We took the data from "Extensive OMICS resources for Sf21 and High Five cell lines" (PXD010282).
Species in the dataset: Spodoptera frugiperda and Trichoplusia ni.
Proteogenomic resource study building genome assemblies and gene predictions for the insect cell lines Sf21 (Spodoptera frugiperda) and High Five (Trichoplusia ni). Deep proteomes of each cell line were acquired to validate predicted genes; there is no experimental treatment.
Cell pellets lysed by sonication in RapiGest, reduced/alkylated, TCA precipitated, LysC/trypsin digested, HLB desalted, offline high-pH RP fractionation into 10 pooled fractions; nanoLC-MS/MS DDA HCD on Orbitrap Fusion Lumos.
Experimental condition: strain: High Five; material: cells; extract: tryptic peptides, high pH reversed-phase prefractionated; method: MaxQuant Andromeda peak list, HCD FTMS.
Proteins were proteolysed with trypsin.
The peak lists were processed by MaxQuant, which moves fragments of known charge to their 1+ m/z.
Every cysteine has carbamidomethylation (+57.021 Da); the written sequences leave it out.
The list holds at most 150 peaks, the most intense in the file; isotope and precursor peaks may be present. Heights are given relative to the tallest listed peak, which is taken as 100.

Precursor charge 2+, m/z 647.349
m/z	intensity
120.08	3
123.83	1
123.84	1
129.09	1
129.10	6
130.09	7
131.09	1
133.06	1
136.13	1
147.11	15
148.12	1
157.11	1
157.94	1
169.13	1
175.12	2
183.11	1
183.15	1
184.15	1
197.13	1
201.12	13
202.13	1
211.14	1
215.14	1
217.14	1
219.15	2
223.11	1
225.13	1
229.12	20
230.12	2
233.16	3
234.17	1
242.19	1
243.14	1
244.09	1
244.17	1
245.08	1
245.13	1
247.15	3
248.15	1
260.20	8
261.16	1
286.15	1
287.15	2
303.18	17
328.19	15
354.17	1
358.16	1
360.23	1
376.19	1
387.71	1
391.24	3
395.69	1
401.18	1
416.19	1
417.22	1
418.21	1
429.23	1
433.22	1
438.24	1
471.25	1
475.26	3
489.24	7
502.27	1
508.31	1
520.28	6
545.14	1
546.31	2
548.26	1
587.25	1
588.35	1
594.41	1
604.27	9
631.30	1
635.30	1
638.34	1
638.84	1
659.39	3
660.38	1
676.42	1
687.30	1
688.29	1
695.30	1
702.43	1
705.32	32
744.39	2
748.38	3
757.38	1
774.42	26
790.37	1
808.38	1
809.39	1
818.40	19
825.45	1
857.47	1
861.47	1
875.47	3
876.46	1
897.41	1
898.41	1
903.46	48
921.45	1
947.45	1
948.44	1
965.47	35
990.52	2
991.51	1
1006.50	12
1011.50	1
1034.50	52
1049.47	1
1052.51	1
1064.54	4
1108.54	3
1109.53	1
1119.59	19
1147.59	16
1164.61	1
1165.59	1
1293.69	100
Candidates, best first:
1) FREILDEMIK | very strong
Modified residues: none | Bonds covered: 8 of 9 | Protein match: DnaJ homolog subfamily C member 9 (LOC113500670, A0A7E5W9L2) | Protein positions: 159-168
Fragment annotation:
m/z 120.08: Imm-F
m/z 129.10: y1-H2O
m/z 130.09: y1-NH3
m/z 131.09: y1-NH3 isotope
m/z 147.11: y1
m/z 148.12: y1 isotope
m/z 242.19: y2-H2O
m/z 260.20: y2
m/z 287.15: b2-NH3
m/z 358.16: internal-LDE
m/z 387.71: b6++
m/z 391.24: y3
m/z 416.19: b3-NH3
m/z 433.22: b3
m/z 471.25: internal-EILD
m/z 502.27: y4-H2O
m/z 520.28: y4
m/z 546.31: b4
m/z 635.30: y5
m/z 638.34: parent-H2O++
m/z 638.84: parent-NH3++
m/z 659.39: b5
m/z 774.42: b6
m/z 861.47: y7
m/z 903.46: b7
m/z 990.52: y8
m/z 1006.50: a8
m/z 1034.50: b8
m/z 1119.59: a9
m/z 1147.59: b9
m/z 1293.69: parent